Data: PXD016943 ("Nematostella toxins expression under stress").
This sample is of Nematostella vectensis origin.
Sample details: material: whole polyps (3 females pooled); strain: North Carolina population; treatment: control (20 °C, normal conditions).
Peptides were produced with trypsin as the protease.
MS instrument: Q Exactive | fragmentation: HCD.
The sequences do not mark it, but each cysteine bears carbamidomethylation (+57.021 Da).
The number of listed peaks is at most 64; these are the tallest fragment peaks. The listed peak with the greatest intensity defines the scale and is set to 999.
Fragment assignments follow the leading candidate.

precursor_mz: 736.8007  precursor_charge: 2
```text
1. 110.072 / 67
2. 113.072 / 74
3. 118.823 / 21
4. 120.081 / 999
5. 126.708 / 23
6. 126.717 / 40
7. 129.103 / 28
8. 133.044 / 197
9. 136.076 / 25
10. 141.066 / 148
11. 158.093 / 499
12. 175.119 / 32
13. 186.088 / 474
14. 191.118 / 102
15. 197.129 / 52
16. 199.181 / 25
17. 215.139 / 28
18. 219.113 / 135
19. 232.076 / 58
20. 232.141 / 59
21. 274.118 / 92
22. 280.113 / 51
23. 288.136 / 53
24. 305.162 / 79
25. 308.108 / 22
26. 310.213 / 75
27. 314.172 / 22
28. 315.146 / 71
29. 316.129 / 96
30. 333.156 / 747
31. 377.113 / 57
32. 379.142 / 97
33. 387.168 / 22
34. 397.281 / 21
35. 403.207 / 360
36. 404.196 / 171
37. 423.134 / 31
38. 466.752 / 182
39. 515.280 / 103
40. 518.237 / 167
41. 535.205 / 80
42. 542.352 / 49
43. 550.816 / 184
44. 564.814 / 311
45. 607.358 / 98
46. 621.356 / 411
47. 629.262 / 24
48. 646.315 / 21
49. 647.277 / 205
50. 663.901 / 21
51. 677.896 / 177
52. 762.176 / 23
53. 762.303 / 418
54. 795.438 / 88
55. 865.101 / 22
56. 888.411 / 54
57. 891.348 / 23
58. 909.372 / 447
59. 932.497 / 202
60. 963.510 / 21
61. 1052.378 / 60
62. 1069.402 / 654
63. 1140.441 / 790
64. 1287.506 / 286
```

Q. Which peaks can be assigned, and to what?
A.
120.081	imm. F
133.044	imm. C(cam)
158.093	a2
175.119	y1
186.088	b2
191.118	int. AF-CO
219.113	int. AF
232.076	int. AC
232.141	y2
280.113	int. CF-CO
305.162	a3
308.108	int. CF
315.146	b3-H2O
316.129	b3-NH3
333.156	b3
379.142	int. FAC
387.168	b4-NH3
403.207	y4
404.196	b4
423.134	int. CFD
518.237	y5
535.205	y9 2+
629.262	y6-H2O
647.277	y6
762.303	y7
909.372	y8
1052.378	b9-H2O
1069.402	y9
1140.441	y10
1287.506	y11

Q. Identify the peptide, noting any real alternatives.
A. {"NAFACFDEDGNGR": "high, 99%"}

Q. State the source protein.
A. EF-hand domain-containing protein (NEMVEDRAFT_v1g240868, A7RUY1), residues 104 to 116.